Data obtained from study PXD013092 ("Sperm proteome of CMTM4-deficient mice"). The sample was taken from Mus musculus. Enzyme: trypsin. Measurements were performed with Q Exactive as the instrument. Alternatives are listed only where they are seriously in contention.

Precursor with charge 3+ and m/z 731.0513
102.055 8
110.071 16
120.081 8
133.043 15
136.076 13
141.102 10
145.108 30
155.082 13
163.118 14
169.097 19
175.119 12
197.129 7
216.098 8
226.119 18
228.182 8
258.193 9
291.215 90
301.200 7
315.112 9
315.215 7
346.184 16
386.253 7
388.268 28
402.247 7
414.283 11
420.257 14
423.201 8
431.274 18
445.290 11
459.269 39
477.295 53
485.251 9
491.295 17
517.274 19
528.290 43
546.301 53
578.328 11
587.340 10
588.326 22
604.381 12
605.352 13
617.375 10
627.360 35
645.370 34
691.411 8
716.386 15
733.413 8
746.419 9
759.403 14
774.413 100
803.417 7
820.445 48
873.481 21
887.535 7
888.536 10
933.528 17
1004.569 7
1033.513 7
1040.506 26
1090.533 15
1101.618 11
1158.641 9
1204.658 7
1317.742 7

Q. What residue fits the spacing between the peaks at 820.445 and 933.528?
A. The gap comes to 113.083. The residue that fits is leucine or isoleucine (L/I), residue mass 113.084.

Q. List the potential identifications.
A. [+144.1021]-SGGLSVEVC[+57.0215]GPALSQQWK[+144.1021] (confident, 99%)

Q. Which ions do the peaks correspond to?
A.
b7 774.413
y1 291.215
y2 477.295
b5 546.301
y5 820.445
b5-H2O 528.290
b4 459.269
b6-H2O 627.360
b6 645.370
intact tag 145.108
y3-NH3 588.326
b8 873.481
int(PA) 169.097
int(GPA) 226.119
a4 431.274
y6 933.528
b3 346.184
immonium C(cam) 133.043
y4-NH3 716.386
b10 1090.533
y3 605.352
int(GP) 155.082
y8 1101.618
int(PA-CO) 141.102
y3-H2O 587.340
a6 617.375
y9 1158.641
a7 746.419
int(C[+57.0215]GP) 315.112
immonium E 102.055
int(SQ) 216.098
y4 733.413
b9 1033.513
y5-NH3 803.417
y7 1004.569

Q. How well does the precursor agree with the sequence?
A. Calculation gives m/z 731.0522, hence an error of -1.2 ppm.